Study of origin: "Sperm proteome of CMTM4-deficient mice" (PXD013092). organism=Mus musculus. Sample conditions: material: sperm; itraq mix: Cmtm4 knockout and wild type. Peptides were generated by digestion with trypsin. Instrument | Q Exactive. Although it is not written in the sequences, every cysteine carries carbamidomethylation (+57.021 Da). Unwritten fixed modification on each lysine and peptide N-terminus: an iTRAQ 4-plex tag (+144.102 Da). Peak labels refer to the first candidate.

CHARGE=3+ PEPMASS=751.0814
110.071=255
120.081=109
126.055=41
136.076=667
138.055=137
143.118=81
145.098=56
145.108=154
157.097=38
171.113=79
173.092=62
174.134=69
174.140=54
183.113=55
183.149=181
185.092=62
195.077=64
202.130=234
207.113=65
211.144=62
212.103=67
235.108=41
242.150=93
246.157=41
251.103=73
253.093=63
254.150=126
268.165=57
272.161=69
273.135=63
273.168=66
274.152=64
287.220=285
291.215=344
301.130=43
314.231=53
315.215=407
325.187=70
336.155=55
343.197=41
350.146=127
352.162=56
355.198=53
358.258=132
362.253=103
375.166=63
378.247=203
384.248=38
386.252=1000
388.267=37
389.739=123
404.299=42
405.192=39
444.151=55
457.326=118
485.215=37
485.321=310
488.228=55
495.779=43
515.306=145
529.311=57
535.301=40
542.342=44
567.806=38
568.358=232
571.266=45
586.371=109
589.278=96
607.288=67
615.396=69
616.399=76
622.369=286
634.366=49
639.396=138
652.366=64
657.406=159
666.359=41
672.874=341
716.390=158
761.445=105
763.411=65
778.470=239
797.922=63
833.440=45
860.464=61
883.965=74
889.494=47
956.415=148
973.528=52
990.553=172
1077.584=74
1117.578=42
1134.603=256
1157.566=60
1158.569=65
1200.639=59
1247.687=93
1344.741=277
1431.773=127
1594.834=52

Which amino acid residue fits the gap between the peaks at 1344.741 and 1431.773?
Difference 87.032, in line with serine (S) (residue mass 87.032).

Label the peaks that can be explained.
y1 = 291.215 | y2 = 362.253 | y4 = 622.369 | y5 = 778.470 | y5 2+ = 389.739 | y7 = 990.553 | y7 2+ = 495.779 | y8 = 1077.584 | y9 = 1134.603 | y9 2+ = 567.806 | y10 = 1247.687 | y11 = 1344.741 | y11 2+ = 672.874 | y12 = 1431.773 | y12 2+ = 716.390 | y13 = 1594.834 | y13 2+ = 797.922 | y14 2+ = 833.440 | y15 2+ = 883.965 | b1 = 202.130 | b2 = 315.215 | b3 = 386.252 | b4 = 485.321 | b5 = 586.371 | b6 = 657.406 | y5-NH3 = 761.445 | y7-NH3 = 973.528 | y9-NH3 = 1117.578 | b5-H2O = 568.358 | b6-H2O = 639.396 | b8-H2O = 889.494 | a1 = 174.134 | a2 = 287.220 | a3 = 358.258 | a4 = 457.326 | internal-AV-CO = 143.118 | internal-TA-CO = 145.098 | internal-SP-CO = 157.097 | internal-AV = 171.113 | internal-TA = 173.092 | internal-PL-CO = 183.149 | internal-SP = 185.092 | internal-AY-CO = 207.113 | internal-PL = 211.144 | internal-AY = 235.108 | internal-YS = 251.103 | internal-AVT-H2O = 254.150 | internal-PLG = 268.165 | internal-AVT = 272.161 | internal-TAY = 336.155 | internal-AVTA = 343.197 | internal-SPLG = 355.198 | imm. Y = 136.076 | whole tag = 145.108

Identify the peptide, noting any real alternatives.
GIAVTAYSPLGSPDRPYAK
Estimated confidence: firm
Alternative assignments: -

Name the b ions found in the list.
b1, b2, b3, b4, b5 and b6.

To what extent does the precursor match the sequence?
theoretical_mz=751.0823; error=-1.3 ppm.